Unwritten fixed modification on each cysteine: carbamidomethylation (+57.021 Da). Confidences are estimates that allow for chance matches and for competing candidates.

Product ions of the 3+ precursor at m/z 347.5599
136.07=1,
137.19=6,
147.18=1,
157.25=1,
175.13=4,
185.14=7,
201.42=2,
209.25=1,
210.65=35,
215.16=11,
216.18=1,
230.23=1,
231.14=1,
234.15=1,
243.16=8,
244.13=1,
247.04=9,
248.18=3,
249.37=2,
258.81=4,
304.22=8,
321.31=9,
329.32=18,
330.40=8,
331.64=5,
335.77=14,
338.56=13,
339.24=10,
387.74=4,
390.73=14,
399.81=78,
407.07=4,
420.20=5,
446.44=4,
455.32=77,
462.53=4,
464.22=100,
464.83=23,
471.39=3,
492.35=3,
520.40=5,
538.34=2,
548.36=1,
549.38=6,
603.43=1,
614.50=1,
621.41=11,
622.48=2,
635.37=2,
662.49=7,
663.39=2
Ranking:
  IEK(+8)IEVK(+8)R(+10) - 0.99
Formula: C27[13C]18H83N5[15N]8O13
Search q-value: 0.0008
Protein: Large ribosomal subunit protein bL19 (rplS, A6QGE1)
Protein positions: 83-90
Taxon: Staphylococcus aureus
Measured neutral mass: 1039.658 Da
Order not shown by the fragments: none
Fragment ions: y1 185.14; y2 321.31; y3^2+ 210.65; y4 549.38; y5 662.49; y6^2+ 399.81; y7^2+ 464.22; b2 243.16; b4 492.35; b4^2+ 247.04; b5 621.41; y6-18^2+ 390.73; y7-18^2+ 455.32; a2 215.16; b5 iso1 622.48; y5 iso1 663.39

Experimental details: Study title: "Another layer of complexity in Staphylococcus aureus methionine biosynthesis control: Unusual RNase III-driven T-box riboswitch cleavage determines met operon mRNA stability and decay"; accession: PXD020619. The specimen is from Staphylococcus aureus subsp. aureus str. Newman. The sample: strain: Newman; material: cells; medium: chemically defined medium without methionine; treatment: methionine addition after methionine deprivation; dose: 10 mM methionine. Proteolysis was carried out with trypsin. The fragment scans are low resolution (about ±0.5 m/z).